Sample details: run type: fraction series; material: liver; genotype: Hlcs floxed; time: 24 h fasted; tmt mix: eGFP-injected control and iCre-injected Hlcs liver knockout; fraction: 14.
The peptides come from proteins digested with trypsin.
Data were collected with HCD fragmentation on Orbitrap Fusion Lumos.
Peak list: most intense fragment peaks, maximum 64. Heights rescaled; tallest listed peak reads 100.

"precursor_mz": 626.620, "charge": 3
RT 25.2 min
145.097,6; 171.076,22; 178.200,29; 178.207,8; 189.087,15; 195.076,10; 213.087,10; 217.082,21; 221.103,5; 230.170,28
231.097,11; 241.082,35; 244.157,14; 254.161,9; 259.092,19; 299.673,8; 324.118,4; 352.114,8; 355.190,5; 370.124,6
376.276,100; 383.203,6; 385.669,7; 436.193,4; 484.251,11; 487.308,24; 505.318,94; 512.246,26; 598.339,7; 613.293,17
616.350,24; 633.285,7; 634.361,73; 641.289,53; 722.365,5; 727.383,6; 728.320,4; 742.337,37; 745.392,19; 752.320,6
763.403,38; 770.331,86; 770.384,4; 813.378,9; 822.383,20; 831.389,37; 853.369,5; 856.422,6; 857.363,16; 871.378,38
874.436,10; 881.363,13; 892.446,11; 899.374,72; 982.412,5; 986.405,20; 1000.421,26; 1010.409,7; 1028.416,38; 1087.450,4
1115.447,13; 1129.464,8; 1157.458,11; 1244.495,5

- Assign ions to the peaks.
  376.276 [y1 +K[+229.1629]], 505.318 [y2 +E], 634.361 [y3 +E], 763.403 [y4 +E], 892.446 [y5 +E], 831.389 [y11^2], 217.082 [b2 +TD], 728.320 [b6], 857.363 [b7 +E], 986.405 [b8 +E], 1115.447 [b9 +E], 1244.495 [b10 +E], 487.308 [y2-18], 244.157 [y2-18^2], 616.350 [y3-18], 745.392 [y4-18], 874.436 [y5-18], 822.383 [y11-18^2], 189.087 [a2], 1087.450 [a9], 213.087 [internal-DP], 231.097 [internal-EE-28], 241.082 [internal-EE-18], 254.161 [internal-PR], 259.092 [internal-EE], 383.203 [internal-PRE], 512.246 [internal-PREE], 641.289 [internal-PREEE], 770.331 [internal-PREEEE], 230.170 [cleaved tag]

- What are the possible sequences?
  TDPREEEEEEEEK[+229.1629] [near certain]